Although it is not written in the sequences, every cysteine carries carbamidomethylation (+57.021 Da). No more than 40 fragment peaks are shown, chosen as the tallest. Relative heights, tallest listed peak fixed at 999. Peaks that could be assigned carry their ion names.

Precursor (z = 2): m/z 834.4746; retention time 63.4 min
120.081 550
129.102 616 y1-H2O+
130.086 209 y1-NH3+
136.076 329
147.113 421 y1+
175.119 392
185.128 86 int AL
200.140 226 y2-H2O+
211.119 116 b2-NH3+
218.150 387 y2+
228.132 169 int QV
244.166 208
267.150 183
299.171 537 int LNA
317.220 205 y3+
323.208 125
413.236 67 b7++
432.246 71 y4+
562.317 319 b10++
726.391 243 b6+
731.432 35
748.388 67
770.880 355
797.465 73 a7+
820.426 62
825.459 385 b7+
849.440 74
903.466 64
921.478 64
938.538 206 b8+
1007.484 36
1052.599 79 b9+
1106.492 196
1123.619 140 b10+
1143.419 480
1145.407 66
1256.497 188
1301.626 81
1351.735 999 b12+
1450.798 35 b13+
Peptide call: AREQLQVLNALDVAK, very strong
Elemental formula: C72H126N22O23; Mass error: -1.2 ppm; Matched intensity: 61%; Cleavages seen: 9 of 14; Source protein: Inorganic phosphate transporter 1-4 (PHT1-4, Q96303); Organism: Arabidopsis thaliana; Residues the ladder does not order: A1-Q6

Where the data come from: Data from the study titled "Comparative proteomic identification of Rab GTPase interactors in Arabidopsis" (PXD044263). The origin of the sample is Arabidopsis thaliana. Experimental condition: strain: Col-0; material: roots; treatment: naphthyl acetic acid; dose: 5 µM; time: 3 days after treatment (17 days growth); medium: 0.3x Murashige and Skoog, 1% sucrose, liquid; extract: anti-GFP co-immunoprecipitation of crosslinked microsomes. Proteins were proteolysed with trypsin. Source instrument: Q Exactive.